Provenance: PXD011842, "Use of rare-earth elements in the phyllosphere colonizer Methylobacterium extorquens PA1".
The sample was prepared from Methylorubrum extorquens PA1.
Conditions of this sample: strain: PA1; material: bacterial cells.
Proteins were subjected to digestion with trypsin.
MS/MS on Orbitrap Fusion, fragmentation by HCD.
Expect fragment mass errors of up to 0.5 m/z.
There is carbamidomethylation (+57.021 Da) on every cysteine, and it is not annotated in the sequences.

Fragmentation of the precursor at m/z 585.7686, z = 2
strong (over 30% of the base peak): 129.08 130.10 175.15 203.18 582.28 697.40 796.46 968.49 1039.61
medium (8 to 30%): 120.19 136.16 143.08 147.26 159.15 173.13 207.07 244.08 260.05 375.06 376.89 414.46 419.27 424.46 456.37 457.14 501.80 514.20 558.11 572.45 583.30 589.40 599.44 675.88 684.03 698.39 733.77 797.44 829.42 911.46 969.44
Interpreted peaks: y3 = 419.27, y4 = 582.28, y5 = 697.40, y6 = 796.46, y7 = 911.46, y7²⁺ = 456.37, y8 = 968.49, y9 = 1039.61, b2 = 203.18, b3 = 260.05, b4 = 375.06, b6 = 589.40, y1 or a2 = 175.15, Imm-Y = 136.16, y4 M+1 = 583.30, y5 M+1 = 698.39, y6 M+1 = 797.44, y8 M+1 = 969.44
Sequences that fit:
1. MAGDVDYMLR (confidence 0.99)
Mass error: +1.5 ppm | Explained intensity: 63% | From protein: Transcriptional regulator (BK022_20520, A0A1S1P245) | Location: 98-107 | Species: Methylorubrum extorquens | Measured neutral mass: 1169.523 Da